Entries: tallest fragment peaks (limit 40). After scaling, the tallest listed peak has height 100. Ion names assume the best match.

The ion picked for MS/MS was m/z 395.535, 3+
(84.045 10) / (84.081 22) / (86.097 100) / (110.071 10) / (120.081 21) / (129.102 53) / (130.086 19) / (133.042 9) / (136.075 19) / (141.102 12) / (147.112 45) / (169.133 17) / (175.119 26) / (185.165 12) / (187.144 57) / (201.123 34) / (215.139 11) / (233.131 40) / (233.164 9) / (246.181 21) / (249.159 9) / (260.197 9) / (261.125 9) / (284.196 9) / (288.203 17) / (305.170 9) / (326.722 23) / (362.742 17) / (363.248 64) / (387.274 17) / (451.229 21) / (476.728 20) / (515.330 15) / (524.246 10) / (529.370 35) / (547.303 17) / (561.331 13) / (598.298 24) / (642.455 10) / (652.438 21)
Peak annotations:
* 86.097 = immonium L/I
* 187.144 = a2
* 175.119 = y1
* 598.298 = y4
* 84.081 = immonium K-NH3
* 120.081 = immonium F
* 451.229 = y3
* 476.728 = y7-H2O(2+)
* 215.139 = b2
* 84.045 = immonium E-H2O
Best hit: TLEDKFFER, fair, 70%

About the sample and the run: Material from Nasonia vitripennis was analysed. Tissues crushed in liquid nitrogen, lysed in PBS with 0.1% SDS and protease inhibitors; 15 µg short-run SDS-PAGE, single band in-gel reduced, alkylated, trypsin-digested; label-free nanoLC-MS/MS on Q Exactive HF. The proteins had been digested by trypsin. MS instrument: Q Exactive HF.